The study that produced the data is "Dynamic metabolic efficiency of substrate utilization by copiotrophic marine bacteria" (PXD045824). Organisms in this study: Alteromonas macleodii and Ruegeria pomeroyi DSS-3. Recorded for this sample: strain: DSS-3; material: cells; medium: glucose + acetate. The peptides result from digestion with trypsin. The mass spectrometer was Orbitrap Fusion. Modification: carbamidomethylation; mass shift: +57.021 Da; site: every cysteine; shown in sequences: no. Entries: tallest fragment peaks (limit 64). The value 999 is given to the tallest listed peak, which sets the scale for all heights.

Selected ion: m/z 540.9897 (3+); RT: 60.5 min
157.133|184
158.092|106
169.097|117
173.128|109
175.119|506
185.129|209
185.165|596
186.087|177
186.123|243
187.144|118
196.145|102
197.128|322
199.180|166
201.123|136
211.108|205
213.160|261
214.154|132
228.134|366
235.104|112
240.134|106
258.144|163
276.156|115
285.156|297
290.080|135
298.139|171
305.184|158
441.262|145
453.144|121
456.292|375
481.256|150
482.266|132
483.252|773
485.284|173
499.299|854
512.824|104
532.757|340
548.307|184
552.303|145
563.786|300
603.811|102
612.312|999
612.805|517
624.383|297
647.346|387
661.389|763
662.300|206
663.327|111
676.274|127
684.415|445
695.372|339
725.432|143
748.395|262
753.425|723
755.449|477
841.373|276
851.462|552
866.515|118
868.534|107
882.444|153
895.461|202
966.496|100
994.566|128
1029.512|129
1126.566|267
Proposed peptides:
1. RLSVPAELAGKPVQR - 0.99
Modified residues: none
Calculated mass: 1619.9471 Da
Precursor mass error: +0.1 ppm
Matched intensity: 26%
Backbone bonds with an ion: 8 of 14
Protein's organism: Ruegeria pomeroyi
Order not fixed by the main ion series: R1-V4, P5-A6, P12-Q14
Assignments: 175.119 (y1), 499.299 (y4), 684.415 (y6), 755.449 (y7), 868.534 (y8), 456.292 (b4), 624.383 (b6), 753.425 (b7), 866.515 (b8), 994.566 (b10), 158.092 (y1-17), 725.432 (a7), 298.139 (int(PAE))